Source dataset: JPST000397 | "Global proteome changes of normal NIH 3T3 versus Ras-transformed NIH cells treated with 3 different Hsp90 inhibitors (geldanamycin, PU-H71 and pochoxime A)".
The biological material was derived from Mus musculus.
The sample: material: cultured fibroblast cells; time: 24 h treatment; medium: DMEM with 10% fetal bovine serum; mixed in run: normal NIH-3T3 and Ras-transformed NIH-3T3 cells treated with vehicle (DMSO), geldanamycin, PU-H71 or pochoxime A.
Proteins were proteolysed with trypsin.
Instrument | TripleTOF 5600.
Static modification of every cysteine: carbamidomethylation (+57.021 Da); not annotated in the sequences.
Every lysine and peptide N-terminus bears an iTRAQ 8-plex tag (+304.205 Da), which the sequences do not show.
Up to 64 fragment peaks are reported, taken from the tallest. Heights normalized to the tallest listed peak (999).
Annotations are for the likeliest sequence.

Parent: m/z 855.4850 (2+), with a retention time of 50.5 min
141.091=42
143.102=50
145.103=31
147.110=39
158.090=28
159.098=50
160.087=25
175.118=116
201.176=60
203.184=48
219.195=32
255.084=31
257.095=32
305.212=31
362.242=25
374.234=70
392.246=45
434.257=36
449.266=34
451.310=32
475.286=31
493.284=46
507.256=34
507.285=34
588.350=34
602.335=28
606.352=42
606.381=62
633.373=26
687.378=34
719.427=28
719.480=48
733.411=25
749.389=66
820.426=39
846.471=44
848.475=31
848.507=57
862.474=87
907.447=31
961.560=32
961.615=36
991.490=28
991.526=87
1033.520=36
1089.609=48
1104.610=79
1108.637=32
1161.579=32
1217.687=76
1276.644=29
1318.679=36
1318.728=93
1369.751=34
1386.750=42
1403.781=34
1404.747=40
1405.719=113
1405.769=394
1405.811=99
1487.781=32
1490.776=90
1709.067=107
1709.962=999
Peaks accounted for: {"y1 +R": 175.118, "y5": 602.335, "y6 +F": 749.389, "y7 +L": 862.474, "y8 +E": 991.526, "y9 +L": 1104.610, "y10 +L": 1217.687, "y11 +T": 1318.728, "b1 +S": 392.246, "b2 +T": 493.284, "b3 +L": 606.381, "b5 +LE": 848.507, "b7 +LF": 1108.637, "y1-17": 158.090, "b2-18": 475.286, "prec-18(2+)": 846.471, "prec": 1709.962, "intact tag": 305.212}
Interpretation: STLLELFGQIER
Confidence: 0.99
Mods: only the fixed ones
Molecular formula: C70[13C]7H128N19[15N]O23
Intensity explained: 47%
Backbone bonds with an ion: 8 of 11
From protein: WD repeat-containing protein 37 (Wdr37, Q8CBE3)
Position in protein: 56-67
Precursor neutral mass: 1708.955 Da
Stretches of unproven order: G8-E11